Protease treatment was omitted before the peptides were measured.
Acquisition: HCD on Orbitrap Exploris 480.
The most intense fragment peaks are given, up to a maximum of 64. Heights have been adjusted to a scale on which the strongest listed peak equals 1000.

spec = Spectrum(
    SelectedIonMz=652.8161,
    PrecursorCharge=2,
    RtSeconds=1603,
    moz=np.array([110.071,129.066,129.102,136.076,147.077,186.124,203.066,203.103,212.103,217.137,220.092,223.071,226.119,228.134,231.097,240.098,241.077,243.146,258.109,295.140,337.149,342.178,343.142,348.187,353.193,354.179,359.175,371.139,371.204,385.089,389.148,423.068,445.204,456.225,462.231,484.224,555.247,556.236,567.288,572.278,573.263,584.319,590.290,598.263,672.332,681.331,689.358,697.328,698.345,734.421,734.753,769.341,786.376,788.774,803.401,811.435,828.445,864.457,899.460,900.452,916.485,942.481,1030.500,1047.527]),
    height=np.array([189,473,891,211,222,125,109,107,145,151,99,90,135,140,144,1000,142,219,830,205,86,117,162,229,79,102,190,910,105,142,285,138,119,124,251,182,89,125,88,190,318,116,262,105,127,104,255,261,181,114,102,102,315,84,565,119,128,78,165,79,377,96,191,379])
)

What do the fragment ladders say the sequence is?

The precursor sits at m/z 652.8161 with charge 2+, so the neutral mass is 1303.618 Da.

y ions read from the C-terminal end; the starting point is water plus a proton (19.018):
y2 220.092: +201.074 = a gap that fits N + S (order open)
y3 348.187: +128.095 = K
y4 462.231: +114.044 = N
y5 590.290: +128.059 = Q
y6 689.358: +99.068 = V
y7 803.401: +114.043 = N
y8 916.485: +113.084 = L/I
y9 1047.527: +131.042 = M
Delta (MH+ - last y): 257.10 = a gap that fits A + W, or E + Q (order open)

In the b series, reading runs from the N-terminus and begins at a proton (1.007):
b2 258.109: +257.102 = a gap that fits A + W, or E + Q (order open)
b3 389.148: +131.039 = M

The steps fix <257.102>MLNVQNK<201.074>, where a mass stands for residues that they leave open. L is written for L/I.

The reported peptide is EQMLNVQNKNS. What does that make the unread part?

257.102 Da is EQ, whose residues add up to 257.101.
201.074 Da is NS, whose residues add up to 201.075.
Peptide mass: 1303.619 Da (calculated).

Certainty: 99%
What each peak is: 220.092 is y(2)+ | 348.187 is y(3)+ | 462.231 is y(4)+ | 590.290 is y(5)+ | 689.358 is y(6)+ | 803.401 is y(7)+ | 916.485 is y(8)+ | 1047.527 is y(9)+ | 258.109 is b(2)+ | 389.148 is b(3)+ | 203.066 is y(2)-NH3+ | 445.204 is y(4)-NH3+ | 572.278 is y(5)-H2O+ | 573.263 is y(5)-NH3+ | 672.332 is y(6)-NH3+ | 786.376 is y(7)-NH3+ | 899.460 is y(8)-NH3+ | 1030.500 is y(9)-NH3+ | 240.098 is b(2)-H2O+ | 371.139 is b(3)-H2O+ | 484.224 is b(4)-H2O+ | 598.263 is b(5)-H2O+ | 697.328 is b(6)-H2O+ | 228.134 is int LN | 243.146 is int NK | 342.178 is int NVQ | 359.175 is int MLN | 371.204 is int QNK